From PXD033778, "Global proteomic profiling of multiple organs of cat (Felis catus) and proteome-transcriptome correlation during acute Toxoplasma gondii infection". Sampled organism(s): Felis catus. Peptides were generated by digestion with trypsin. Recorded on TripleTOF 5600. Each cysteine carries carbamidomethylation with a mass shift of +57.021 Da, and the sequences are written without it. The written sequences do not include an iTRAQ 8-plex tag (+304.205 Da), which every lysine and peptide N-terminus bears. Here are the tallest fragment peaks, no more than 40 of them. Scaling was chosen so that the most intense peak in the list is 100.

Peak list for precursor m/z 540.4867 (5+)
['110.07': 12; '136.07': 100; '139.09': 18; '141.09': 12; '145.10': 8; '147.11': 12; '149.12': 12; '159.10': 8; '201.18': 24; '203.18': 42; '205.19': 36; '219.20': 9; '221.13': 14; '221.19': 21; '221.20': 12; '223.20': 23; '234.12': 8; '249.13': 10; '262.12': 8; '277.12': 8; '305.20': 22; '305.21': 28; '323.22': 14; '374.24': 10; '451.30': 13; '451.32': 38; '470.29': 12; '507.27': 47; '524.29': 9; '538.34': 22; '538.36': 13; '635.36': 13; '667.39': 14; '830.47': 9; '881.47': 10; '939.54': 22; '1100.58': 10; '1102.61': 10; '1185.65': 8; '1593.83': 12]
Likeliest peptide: SDKYTFENFQYESK, fairly confident
PTMs: only the fixed ones
Elemental formula: C102[13C]21H184N27[15N]3O37
Theoretical neutral mass: 2697.4054 Da
Protein match: Myozenin 2 (MYOZ2, A0ABI7XLX0)
Protein positions: 91-104
Measured neutral mass: 2697.397 Da
Stretches of unproven order: S1-D2, Y4-N8, F9-Y11, E12-S13
Ion assignments: 136.07 Y immonium, 507.27 b2, 451.32 y1, 667.39 y3, 470.29 b3^2, 1593.83 b8